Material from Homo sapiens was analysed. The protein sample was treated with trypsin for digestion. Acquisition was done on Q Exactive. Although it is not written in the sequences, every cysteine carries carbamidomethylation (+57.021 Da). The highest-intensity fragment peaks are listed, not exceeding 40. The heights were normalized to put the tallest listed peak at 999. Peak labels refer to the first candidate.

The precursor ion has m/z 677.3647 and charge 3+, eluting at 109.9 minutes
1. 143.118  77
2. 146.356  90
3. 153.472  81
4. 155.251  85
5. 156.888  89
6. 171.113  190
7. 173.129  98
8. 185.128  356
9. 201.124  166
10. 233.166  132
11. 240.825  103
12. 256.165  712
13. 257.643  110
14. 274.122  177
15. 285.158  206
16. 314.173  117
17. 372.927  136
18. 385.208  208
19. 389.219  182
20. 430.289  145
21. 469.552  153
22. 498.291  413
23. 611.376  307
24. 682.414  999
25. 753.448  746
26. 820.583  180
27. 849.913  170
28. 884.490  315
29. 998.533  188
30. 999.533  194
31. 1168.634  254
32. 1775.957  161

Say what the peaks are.
185.128 [y1 +R(+10)] | 256.165 [y2 +A] | 385.208 [y3 +E] | 498.291 [y4 +L] | 611.376 [y5 +L] | 682.414 [y6 +A] | 753.448 [y7 +A] | 884.490 [y8 +M] | 998.533 [y9 +N] | 1168.634 [y11 +GL] | 201.124 [b2 +LS] | 173.129 [a2] | 143.118 [internal IG-CO] | 171.113 [internal IG] | 274.122 [internal CL] | 285.158 [internal GLN] | 314.173 [internal LEA] | 389.219 [internal LQF] | 999.533 [y9 13C]

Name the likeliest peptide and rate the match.
LSCLQFIGLNMAALLEAR(+10) (confident)

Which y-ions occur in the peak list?
y1, y2, y3, y4, y5, y6, y7, y8, y9 and y11.